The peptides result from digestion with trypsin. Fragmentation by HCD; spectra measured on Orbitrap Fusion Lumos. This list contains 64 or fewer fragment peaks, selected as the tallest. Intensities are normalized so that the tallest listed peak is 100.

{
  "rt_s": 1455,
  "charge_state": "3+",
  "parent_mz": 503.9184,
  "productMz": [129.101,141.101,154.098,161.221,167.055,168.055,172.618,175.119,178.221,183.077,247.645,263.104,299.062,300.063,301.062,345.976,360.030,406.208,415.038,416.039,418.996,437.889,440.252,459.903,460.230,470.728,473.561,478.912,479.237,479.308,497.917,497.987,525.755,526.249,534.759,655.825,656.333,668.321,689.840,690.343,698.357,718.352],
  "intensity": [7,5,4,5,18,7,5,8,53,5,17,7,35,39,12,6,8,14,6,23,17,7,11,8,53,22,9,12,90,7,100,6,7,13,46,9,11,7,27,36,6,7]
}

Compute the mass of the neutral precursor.
Taking the proton mass 1.00728 off the m/z and then multiplying by 3 gives 1508.733 Da.

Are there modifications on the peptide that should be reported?
Reportable modification: yes; a diglycine remnant of ubiquitin on K3.

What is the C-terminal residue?
R, arginine.

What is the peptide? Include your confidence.
QAK[GG]QESTEYRR (confidence 0.99)

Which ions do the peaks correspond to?
175.119 → y1
183.077 → b2-NH3
247.645 → y3++
406.208 → y6++
470.728 → y7++
497.917 → p-H2O+++
525.755 → y8-H2O++
526.249 → y8-NH3++
534.759 → y8++
655.825 → y9++
668.321 → b10++

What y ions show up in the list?
y1, y3, y6, y7, y8 and y9.

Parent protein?
Vimentin (VIM, P08670), residues 311 to 321.